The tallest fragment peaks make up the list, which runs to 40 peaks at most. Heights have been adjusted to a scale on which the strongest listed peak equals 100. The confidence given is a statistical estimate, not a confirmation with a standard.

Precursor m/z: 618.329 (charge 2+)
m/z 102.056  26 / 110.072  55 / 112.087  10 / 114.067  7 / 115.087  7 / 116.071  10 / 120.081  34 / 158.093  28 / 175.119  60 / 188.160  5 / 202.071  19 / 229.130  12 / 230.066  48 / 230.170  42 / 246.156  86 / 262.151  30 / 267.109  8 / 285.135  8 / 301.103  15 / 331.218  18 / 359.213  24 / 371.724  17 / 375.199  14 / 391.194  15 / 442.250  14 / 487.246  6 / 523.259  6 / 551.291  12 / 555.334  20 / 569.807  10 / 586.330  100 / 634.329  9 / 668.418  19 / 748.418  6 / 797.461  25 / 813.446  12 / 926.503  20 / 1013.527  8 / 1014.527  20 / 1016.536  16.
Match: [TMT6plex]-EM[Oxidation]LLEEAR
How sure: 0.98
Elemental formula: C49[13C]4H91N12[15N]O18S | Calculated mass: 1234.6430 Da | From protein: Cell cycle progression protein 1 (Ccpg1, Q640L3) | Residues: 372-379 | Species: Mus musculus | Precursor neutral mass: 1234.643 Da | Residues whose order the peaks leave open: M2-E5
Peak annotations:
175.119	y1
246.156	y2
375.199	y3
359.213	b1
158.093	y1-NH3
229.130	y2-NH3
813.446	y7-CH4SO
442.250	b2-CH4SO
555.334	b3-CH4SO
668.418	b4-CH4SO
797.461	b5-CH4SO
926.503	b6-CH4SO
331.218	a1
586.330	prec-CH4SO^2
102.056	imm(E)
112.087	imm(R-NH3)
230.170	intact tag

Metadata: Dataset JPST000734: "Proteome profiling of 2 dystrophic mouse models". Source species: Mus musculus. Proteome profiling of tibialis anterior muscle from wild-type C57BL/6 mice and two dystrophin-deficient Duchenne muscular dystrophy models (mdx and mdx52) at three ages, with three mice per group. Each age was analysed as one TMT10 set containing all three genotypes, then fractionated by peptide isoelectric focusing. Sample details: strain: C57BL/6 background; material: tibialis anterior muscle; health: mixed: healthy and Duchenne muscular dystrophy models; time: 80 weeks of age; multiplexed genotypes: wild type, mdx, mdx52 (3 mice each); fraction: IEF fraction 29. Proteins were cut into peptides with trypsin. The spectra come from Q Exactive, and fragmentation was by HCD.